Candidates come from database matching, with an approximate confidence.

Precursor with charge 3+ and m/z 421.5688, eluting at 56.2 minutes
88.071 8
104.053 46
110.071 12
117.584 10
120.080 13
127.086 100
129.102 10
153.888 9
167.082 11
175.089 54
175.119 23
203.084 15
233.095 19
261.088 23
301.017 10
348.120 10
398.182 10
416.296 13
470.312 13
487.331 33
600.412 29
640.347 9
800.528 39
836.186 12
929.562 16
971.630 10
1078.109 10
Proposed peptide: AMMESLLAIKR - 99%
Elemental formula: C54H99N15O15S2
Precursor mass error: -3.2 ppm
Explained intensity: 59%
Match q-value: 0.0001
Source protein: Delta-aminolevulinic acid dehydratase (hemB, A0A0K2GB49)
Protein positions: 294-304
Identified fragments:
175.119	y1
416.296	y3
487.331	y4
600.412	y5
800.528	y7
929.562	y8
203.084	b2
470.312	y4-NH3
175.089	a2
233.095	internal ME-CO
261.088	internal ME
348.120	internal MES
104.053	imm. M

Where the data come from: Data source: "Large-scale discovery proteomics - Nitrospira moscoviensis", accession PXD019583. Sample origin: Nitrospira moscoviensis. Sample conditions: run type: fraction series; strain: M-1; genome: NZ_CP011801.1; material: cells; medium: NOB mineral salts medium with nitrite; setting: membrane bioreactor, steady state; extract: soluble protein fraction, high pH reversed-phase fractionated; fraction: high pH fraction 7. Peptides were generated by digestion with trypsin. Data acquired on Q Exactive.